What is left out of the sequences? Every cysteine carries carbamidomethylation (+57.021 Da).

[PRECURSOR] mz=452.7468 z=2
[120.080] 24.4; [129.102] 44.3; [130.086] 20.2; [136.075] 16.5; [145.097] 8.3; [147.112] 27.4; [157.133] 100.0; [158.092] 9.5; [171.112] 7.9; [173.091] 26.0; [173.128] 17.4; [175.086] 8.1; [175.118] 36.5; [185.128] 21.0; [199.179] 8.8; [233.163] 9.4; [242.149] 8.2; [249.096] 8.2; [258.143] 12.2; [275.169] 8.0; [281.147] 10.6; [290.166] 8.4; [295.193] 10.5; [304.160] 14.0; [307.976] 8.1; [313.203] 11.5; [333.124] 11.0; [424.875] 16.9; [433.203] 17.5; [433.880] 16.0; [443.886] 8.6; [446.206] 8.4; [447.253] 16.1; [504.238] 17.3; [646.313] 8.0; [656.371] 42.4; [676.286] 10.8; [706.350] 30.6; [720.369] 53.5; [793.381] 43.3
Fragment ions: 147.112 y1 +K; 275.169 y2 +Q; 720.369 y6; 185.128 b2 +AL; 242.149 b3 +G; 129.102 y1-H2O; 130.086 y1-NH3; 258.143 y2-NH3; 656.371 y6-CH4SO; 157.133 a2; 333.124 GM[Oxidation]Q internal; 446.206 LGM[Oxidation]Q internal
Top hit: ALGM[Oxidation]QLQK
ID confidence: confident
Modifications: oxidation on M4
Elemental formula: C38H69N11O12S
Theoretical neutral mass: 903.4848 Da
Precursor mass error: -6.3 ppm
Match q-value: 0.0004
Precursor neutral mass: 903.479 Da

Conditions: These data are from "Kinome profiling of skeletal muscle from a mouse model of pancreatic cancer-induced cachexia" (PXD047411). Organism(s): Mus musculus. The study examines how pancreatic cancer-induced cachexia changes the active kinome of skeletal muscle. Mice received orthotopic pancreatic cancer cells or a sham surgery. Quadriceps muscle was collected when tumour-bearing mice showed cachexia and was profiled by kinase inhibitor bead enrichment and LC-MS/MS. Protein cleavage by trypsin. These are HCD spectra acquired on Q Exactive HF.